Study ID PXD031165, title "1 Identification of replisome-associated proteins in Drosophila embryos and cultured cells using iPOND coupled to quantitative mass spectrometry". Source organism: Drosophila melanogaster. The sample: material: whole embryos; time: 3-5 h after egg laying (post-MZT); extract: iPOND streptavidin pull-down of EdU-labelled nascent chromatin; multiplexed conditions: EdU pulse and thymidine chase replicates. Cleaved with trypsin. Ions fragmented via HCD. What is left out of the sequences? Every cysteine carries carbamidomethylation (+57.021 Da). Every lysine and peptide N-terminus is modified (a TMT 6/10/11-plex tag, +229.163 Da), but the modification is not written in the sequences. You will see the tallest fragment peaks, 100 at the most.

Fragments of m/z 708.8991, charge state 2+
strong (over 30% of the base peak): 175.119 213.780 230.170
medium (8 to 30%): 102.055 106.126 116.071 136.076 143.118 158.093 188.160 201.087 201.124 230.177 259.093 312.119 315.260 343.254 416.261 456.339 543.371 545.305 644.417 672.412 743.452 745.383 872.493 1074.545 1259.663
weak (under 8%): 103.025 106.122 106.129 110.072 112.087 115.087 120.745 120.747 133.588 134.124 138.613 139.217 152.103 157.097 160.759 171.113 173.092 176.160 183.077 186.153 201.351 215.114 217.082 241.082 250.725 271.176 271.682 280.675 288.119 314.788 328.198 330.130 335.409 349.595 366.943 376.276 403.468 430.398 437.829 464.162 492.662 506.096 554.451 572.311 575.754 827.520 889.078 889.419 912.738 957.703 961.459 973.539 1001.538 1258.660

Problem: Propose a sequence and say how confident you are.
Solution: LLSEAEEAGIR
Match confidence: 99%

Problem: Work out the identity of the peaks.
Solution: 102.055: Imm-E; 112.087: Imm-R-17; 158.093: y1-17; 175.119: y1; 230.170: cleaved tag; 271.176: y2-17; 288.119: int SEA; 312.119: int EAE-18; 315.260: a1; 328.198: y3-17; 330.130: int EAE; 343.254: b1; 416.261: y4; 456.339: b2; 543.371: b3; 545.305: y5; 644.417: a4; 672.412: b4; 743.452: b5; 745.383: y7; 872.493: b6; 961.459: y9; 973.539: a7; 1001.538: b7; 1074.545: y10

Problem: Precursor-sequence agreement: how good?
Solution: A theoretical m/z of 708.8984 puts the error at +1.0 ppm.

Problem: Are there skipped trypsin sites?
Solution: Missed sites: 0.

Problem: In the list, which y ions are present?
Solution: y1, y4, y5, y7, y9 and y10.

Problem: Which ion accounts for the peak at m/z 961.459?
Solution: The identity of the m/z 961.459 peak is y9: the last 9 residues (SEAEEAGIR), charge 1+.